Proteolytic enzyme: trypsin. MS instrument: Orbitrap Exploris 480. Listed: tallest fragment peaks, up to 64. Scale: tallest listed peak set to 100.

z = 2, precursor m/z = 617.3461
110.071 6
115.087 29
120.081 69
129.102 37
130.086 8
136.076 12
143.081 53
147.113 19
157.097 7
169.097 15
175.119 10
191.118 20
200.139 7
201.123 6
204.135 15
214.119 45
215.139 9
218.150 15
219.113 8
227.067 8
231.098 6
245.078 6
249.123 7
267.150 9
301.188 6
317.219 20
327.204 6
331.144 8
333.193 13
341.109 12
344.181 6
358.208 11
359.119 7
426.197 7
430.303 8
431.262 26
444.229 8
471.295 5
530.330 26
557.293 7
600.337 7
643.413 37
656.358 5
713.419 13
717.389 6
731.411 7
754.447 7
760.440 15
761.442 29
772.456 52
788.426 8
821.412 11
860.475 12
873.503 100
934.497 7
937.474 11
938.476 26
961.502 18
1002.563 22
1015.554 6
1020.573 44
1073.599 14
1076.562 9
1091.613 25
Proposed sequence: AAAFTELVNVAK
Match confidence: 99%
Modifications: none
Elemental formula: C56H92N14O17
Monoisotopic mass: 1232.6765 Da
Precursor mass error: +0.9 ppm
Share of listed intensity explained: 66%
Backbone bonds with an ion: 10 of 11
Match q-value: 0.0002
Cleavage: one end was not made by the enzyme
Order not fixed by the main ion series: none
Ion assignments:
110.071 6 ?
115.087 29 a2
120.081 69 imm. F
129.102 37 y1-H2O
130.086 8 y1-NH3
136.076 12 ?
143.081 53 b2
147.113 19 y1
157.097 7 ?
169.097 15 ?
175.119 10 ?
191.118 20 internal AF-CO
200.139 7 y2-H2O
201.123 6 y2-NH3
204.135 15 ?
214.119 45 b3
215.139 9 ?
218.150 15 y2
219.113 8 internal AF
227.067 8 ?
231.098 6 internal TE
245.078 6 ?
249.123 7 internal FT
267.150 9 ?
301.188 6 ?
317.219 20 y3
327.204 6 internal LVN
331.144 8 ?
333.193 13 ?
341.109 12 ?
344.181 6 internal TEL
358.208 11 ?
359.119 7 ?
426.197 7 ?
430.303 8 ?
431.262 26 y4
444.229 8 b5-H2O
471.295 5 ?
530.330 26 y5
557.293 7 ?
600.337 7 ?
643.413 37 y6
656.358 5 ?
713.419 13 ?
717.389 6 ?
731.411 7 ?
754.447 7 y7-H2O
760.440 15 ?
761.442 29 ?
772.456 52 y7
788.426 8 ?
821.412 11 ?
860.475 12 ?
873.503 100 y8
934.497 7 ?
937.474 11 ?
938.476 26 ?
961.502 18 ?
1002.563 22 y9-H2O
1015.554 6 ?
1020.573 44 y9
1073.599 14 y10-H2O
1076.562 9 ?
1091.613 25 y10